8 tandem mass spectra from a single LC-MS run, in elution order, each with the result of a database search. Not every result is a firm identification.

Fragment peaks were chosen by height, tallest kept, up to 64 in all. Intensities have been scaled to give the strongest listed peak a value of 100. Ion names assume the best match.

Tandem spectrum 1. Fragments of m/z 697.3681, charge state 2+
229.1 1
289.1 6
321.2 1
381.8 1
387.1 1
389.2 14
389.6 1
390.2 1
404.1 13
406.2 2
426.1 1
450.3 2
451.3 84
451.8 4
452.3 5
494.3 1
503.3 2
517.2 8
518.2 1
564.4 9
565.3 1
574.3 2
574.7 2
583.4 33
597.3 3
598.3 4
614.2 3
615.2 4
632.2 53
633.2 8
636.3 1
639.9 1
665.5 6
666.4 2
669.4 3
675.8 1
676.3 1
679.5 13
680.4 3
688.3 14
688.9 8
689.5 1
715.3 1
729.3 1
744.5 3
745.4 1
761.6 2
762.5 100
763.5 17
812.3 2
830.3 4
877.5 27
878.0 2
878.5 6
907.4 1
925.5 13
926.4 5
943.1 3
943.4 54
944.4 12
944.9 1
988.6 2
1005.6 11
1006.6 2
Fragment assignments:
451.3: y1
564.4: y2
665.5: y3
762.5: y4
877.5: y5
1005.6: y6
503.3: y6(2+)
583.4: y7(2+)
389.2: b3
517.2: b4
632.2: b5
830.3: b7
943.4: b8
744.5: y4-H2O
988.6: y6-NH3
574.3: y7-H2O(2+)
614.2: b5-H2O
615.2: b5-NH3
925.5: b8-H2O
688.3: precursor-H2O(2+)
518.2: b4 iso1
565.3: y2 iso1
633.2: b5 iso1
666.4: y3 iso1
745.4: y4-H2O iso1
763.5: y4 iso1
944.4: b8 iso1
1006.6: y6 iso1
Best match: DLC[Carbamidomethyl]QDPTIK[TMTpro]
Estimated probability: 0.99

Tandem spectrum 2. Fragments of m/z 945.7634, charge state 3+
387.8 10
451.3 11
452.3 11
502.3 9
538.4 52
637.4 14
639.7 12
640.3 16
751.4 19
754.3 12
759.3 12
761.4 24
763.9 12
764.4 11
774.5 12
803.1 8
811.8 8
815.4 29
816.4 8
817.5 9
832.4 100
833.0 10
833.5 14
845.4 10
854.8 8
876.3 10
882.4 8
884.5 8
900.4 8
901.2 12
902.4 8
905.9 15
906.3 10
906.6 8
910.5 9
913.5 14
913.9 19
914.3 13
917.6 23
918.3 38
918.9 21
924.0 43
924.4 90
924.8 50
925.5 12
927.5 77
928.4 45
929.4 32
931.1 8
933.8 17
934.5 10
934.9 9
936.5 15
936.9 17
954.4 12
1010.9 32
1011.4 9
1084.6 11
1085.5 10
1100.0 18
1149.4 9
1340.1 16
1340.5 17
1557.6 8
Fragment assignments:
451.3: y1
538.4: y2
637.4: y3
774.5: y4
387.8: y4(2+)
502.3: y6(2+)
639.7: y8(2+)
754.3: y10(2+)
811.8: y11(2+)
876.3: y12(2+)
933.8: y13(2+)
1010.9: y15(2+)
815.4: b4
1084.6: b7
1149.4: b17(2+)
924.4: y13-H2O(2+)
884.5: a5
816.4: b4 iso1
Best match: [TMTpro]-FSM[Oxidation]EPGDEDLDC[Carbamidomethyl]DNDHVSK[TMTpro] selected as M+1
Estimated probability: 0.75
Competing matches: [TMTpro]-FSM[Oxidation]EPGDEDLDC[Carbamidomethyl]DN[Deamidated]DHVSK[TMTpro] (0.20)

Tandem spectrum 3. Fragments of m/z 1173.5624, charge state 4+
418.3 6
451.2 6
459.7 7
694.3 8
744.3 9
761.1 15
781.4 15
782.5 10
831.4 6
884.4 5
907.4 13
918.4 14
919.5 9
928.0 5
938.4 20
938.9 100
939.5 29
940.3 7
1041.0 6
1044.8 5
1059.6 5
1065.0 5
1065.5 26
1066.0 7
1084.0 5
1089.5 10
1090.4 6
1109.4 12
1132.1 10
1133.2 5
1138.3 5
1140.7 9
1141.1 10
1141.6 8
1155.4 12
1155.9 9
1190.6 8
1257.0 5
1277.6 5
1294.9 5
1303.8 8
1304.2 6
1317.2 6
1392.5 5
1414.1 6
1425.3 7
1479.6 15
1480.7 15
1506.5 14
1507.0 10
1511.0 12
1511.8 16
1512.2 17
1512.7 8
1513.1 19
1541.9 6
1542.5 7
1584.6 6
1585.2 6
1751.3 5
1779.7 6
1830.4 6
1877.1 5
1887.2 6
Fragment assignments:
451.2: y1
694.3: y3
781.4: y4
918.4: y5
459.7: y5(2+)
1513.1: y21(2+)
1541.9: y22(2+)
1109.4: y24(3+)
1138.3: y25(3+)
418.3: b1
744.3: b3
831.4: b4
1089.5: b6
1190.6: b7
1277.6: b8
1479.6: b10
1141.1: b17(2+)
1584.6: b22(2+)
1303.8: b29(3+)
1132.1: b17-H2O(2+)
782.5: y4 iso1
919.5: y5 iso1
1090.4: b6 iso1
1480.7: b10 iso1
Best match: [TMTpro]-IYYSEETSSDQGNEDEEEPK[TMTpro]EVSSSTELHSNEK[TMTpro] selected as M+2
Estimated probability: 0.90
Competing matches: [TMTpro]-IYYSEETSSDQGN[Deamidated]EDEEEPK[TMTpro]EVSSSTELHSNEK[TMTpro] selected as M+1 (0.05)

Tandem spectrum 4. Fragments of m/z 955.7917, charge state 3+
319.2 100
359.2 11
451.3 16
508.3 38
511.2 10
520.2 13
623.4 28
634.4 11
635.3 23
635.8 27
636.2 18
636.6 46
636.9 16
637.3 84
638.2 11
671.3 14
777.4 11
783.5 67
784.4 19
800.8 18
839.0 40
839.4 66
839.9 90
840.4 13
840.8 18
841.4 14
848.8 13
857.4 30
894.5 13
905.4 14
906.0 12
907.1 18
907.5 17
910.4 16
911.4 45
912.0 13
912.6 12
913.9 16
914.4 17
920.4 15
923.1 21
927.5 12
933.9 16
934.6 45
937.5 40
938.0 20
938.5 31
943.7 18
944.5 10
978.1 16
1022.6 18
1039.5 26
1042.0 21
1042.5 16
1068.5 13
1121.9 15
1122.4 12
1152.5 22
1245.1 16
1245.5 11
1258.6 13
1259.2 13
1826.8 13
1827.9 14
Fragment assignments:
451.3: y1
508.3: y2
623.4: y3
783.5: y4
911.4: y5
1039.5: y6
520.2: y6(2+)
1152.5: y7
841.4: y12(2+)
800.8: b15(2+)
857.4: b16(2+)
1826.8: b17
914.4: b17(2+)
978.1: b18(2+)
1042.0: b19(2+)
1121.9: b20(2+)
634.4: b12-H2O(2+)
359.2: a4
848.8: b16-NH3(2+) or b16-H2O(2+)
894.5: y5-NH3 or y21(3+)
905.4: b17-NH3(2+) or b17-H2O(2+)
784.4: y4 iso1
1827.9: b17 iso1
Best match: NASNPLAHYDTTADEILQQC[Carbamidomethyl]DGK[TMTpro]
Estimated probability: 0.90

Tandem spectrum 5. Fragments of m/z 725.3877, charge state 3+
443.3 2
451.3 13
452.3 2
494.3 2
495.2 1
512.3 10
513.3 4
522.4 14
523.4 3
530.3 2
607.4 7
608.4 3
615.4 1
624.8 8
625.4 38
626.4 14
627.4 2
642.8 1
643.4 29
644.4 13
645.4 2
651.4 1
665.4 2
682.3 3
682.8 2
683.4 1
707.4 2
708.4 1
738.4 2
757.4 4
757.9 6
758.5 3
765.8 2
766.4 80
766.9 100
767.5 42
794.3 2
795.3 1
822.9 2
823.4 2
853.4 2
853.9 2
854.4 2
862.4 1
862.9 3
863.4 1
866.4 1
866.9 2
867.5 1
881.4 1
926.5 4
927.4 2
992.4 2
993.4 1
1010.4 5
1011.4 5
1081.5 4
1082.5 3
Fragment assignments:
451.3: y1
522.4: y2
624.8: y9(2+)
682.3: y10(2+)
766.9: y12(2+)
643.4: b6
926.5: b9
512.3: b10(2+) or b5-H2O
452.3: y1 iso1
523.4: y2 iso1
644.4: b6 iso1
927.4: b9 iso1
Best match: TVELSIPADPANLDSEAK[TMTpro]
Estimated probability: 0.99

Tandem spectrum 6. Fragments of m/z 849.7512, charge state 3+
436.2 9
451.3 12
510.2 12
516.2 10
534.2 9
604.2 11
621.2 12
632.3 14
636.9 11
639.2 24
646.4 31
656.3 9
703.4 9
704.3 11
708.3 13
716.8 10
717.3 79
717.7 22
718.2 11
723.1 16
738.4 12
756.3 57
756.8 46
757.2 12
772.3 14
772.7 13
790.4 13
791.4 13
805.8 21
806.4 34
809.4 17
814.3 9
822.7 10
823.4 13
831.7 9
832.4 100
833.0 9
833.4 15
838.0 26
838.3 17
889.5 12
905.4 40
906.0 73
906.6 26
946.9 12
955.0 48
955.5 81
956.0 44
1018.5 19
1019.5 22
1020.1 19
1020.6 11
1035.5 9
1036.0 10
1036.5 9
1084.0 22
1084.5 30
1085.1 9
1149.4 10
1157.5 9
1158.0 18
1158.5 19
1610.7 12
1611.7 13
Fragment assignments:
510.2: y4
639.2: y5
738.4: y6
809.4: y7
1036.5: y9
604.2: b3
703.4: b4
790.4: b5
889.5: b6
1018.5: b7
756.3: b11(2+)
1610.7: b12
806.4: b12(2+)
905.4: b14(2+)
955.5: b15(2+)
1084.5: b17(2+)
1158.0: b18(2+)
621.2: y5-H2O
791.4: y7-H2O
1019.5: b16(2+) or y9-NH3
1611.7: b12 iso1
Best match: [TMTpro]-LGEVSVESENYVQAVEEFQS
Estimated probability: 0.90

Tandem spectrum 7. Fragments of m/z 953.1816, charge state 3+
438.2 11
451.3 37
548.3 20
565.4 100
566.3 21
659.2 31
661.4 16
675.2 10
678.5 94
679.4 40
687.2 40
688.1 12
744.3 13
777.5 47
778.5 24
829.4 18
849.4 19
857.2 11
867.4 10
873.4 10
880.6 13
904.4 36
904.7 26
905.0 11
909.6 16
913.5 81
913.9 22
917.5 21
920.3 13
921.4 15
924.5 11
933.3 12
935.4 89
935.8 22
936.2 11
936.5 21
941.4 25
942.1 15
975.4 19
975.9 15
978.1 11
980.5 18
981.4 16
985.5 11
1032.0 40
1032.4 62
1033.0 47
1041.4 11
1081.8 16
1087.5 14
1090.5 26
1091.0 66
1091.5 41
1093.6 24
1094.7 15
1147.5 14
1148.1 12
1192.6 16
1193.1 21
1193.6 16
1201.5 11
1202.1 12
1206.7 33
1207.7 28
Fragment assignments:
451.3: y1
565.4: y2
678.5: y3
777.5: y4
867.4: b8
980.5: b9
1093.6: b10
1206.7: b11
941.4: b17(2+)
1091.0: b20(2+)
661.4: y3-NH3
438.2: b4-H2O
849.4: b8-H2O
975.4: b18-H2O(2+)
1032.0: b19-H2O(2+)
566.3: y2 iso1
679.4: y3 iso1
778.5: y4 iso1
1094.7: b10 iso1
1207.7: b11 iso1
Best match: EPQTPTNVIILSEAEEESLVLNK[TMTpro]
Estimated probability: 0.90

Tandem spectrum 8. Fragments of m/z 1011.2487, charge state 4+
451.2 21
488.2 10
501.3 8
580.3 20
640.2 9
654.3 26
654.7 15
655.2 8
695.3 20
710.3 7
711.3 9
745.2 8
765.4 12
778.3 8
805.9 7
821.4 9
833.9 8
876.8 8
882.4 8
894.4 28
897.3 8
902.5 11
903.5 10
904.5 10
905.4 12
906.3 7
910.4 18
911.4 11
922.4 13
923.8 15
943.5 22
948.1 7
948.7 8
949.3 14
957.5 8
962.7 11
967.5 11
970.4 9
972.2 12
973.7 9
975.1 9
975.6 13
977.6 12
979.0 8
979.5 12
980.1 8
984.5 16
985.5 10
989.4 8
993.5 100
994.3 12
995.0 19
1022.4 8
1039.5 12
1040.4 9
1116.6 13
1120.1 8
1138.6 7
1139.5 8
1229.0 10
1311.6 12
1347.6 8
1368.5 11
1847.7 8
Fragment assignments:
451.2: y1
695.3: y3
910.4: y5
1039.5: y6
1138.6: y7
1311.6: y20(2+)
765.4: b4
894.4: b5
654.3: b9(2+)
778.3: y4-H2O
1022.4: y6-NH3
1347.6: y9-H2O
989.4: b6-H2O
979.5: a6
580.3: y2 or b2
995.0: y15-NH3(2+) or y15-H2O(2+)
911.4: y5 iso1
1040.4: y6 iso1
Best match: [TMTpro]-QM[Oxidation]GQEIGNELDEQNEIIDDLANLVENTDEK[TMTpro] selected as M+1
Estimated probability: 0.85
Competing matches: anything else (0.15)

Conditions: Origin (species): Homo sapiens. Sample conditions: strain: Ramos; material: cells; extract: streptavidin enrichment of probe-labelled proteins (protein-directed ABPP); method: TMT multiplex, MS3, Orbitrap; multiplexed conditions: DMSO or competitors FWG-1A, FWG-1B, FWG-2A, FWG-2B (50 µM, 3 h) followed by alkyne probes FWG-3A, FWG-3B, FWG-4A, FWG-4B (10 µM, 1 h); fraction: 04. Protein digestion was performed with trypsin. Peptides were fragmented with CID. MS2 resolution: low (0.5 m/z tolerance).